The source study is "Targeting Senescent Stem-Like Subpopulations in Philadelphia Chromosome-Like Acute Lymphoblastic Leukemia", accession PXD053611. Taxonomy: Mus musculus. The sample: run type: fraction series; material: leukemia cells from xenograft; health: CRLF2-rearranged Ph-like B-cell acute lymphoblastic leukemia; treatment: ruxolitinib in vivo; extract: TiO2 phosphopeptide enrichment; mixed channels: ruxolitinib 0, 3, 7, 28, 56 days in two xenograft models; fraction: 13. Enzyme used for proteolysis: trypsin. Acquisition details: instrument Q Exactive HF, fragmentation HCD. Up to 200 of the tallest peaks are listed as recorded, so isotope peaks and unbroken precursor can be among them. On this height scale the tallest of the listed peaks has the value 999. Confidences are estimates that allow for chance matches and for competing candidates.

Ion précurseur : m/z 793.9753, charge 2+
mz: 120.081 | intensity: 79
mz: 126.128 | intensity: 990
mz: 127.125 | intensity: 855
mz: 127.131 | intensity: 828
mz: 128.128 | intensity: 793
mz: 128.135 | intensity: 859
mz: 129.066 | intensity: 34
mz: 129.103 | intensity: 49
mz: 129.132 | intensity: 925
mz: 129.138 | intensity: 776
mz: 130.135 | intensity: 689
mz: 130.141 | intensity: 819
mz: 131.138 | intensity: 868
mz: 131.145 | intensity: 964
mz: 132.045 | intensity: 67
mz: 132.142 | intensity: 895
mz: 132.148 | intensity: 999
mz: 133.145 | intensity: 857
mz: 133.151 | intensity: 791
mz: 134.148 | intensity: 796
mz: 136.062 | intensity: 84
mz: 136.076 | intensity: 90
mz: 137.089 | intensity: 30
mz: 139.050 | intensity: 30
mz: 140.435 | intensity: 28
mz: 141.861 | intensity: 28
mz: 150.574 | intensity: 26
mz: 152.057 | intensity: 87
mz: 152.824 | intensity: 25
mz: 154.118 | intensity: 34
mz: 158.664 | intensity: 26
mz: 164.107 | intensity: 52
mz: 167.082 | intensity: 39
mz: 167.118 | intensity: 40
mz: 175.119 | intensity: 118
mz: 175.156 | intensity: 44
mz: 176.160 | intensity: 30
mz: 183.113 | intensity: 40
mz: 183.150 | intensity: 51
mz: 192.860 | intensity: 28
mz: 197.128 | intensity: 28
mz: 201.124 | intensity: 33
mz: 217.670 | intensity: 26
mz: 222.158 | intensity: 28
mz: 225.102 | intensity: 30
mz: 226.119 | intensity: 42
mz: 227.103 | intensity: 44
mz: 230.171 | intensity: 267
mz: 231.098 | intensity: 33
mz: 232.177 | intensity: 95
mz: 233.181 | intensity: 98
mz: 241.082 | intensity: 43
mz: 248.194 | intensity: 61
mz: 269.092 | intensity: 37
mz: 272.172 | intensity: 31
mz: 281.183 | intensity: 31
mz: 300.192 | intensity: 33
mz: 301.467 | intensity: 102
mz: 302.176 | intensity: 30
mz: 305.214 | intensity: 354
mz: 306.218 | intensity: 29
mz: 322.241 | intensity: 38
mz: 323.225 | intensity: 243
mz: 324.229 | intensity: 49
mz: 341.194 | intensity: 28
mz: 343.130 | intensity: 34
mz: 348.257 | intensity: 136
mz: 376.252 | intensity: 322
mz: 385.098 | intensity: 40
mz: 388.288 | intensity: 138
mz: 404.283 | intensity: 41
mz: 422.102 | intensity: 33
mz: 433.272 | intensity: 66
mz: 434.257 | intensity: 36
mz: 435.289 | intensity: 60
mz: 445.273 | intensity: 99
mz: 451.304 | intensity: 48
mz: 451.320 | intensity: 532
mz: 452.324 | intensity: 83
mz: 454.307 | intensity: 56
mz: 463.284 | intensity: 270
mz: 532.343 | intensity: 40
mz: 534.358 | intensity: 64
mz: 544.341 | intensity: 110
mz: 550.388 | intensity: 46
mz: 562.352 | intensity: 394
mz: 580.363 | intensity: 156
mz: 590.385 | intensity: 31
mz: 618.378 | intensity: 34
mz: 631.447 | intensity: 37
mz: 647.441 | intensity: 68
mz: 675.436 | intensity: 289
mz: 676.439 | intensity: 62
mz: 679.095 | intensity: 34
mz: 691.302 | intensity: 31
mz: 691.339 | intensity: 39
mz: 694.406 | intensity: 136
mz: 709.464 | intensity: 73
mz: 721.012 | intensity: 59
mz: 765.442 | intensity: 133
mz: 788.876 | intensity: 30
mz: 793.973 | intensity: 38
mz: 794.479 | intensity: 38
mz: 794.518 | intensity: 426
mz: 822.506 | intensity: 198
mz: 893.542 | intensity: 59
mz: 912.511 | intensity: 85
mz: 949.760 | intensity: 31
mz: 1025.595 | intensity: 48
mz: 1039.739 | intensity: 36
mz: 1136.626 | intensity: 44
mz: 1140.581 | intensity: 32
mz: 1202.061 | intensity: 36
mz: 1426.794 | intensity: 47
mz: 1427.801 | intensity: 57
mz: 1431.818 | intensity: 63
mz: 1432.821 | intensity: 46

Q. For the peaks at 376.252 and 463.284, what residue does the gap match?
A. The gap comes to 87.032. The residue that fits is serine (S), residue mass 87.032.

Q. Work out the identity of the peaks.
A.
imm F 120.081
tag reporter 126.128
tag reporter 127.125
tag reporter 127.131
tag reporter 128.128
tag reporter 128.135
tag reporter 129.132
tag reporter 129.138
tag reporter 130.135
tag reporter 130.141
tag reporter 131.138
tag reporter 131.145
tag reporter 132.142
tag reporter 132.148
tag reporter 133.145
tag reporter 133.151
tag reporter 134.148
int. SVL 300.192
tag ion 305.214
tag ion isotope 306.218
a1 348.257
b1 376.252
a2 435.289
b2-18 445.273
y1 451.320
y1 isotope 452.324
b2 463.284
a3 534.358
b3-18 544.341
b3 562.352
y2 580.363
a4 647.441
b4 675.436
b4 isotope 676.439
y3 694.406
y4 765.442
p^2 793.973
p^2 isotope 794.479
b5 822.506
b6 893.542
y5 912.511
y6 1025.595
b8 1136.626

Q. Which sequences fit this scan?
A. [TMTpro]-ASVLFANEK[TMTpro] [0.99]

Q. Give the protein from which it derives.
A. Cell division cycle protein 27 homolog (Cdc27, A2A6Q5), residues 711 to 719.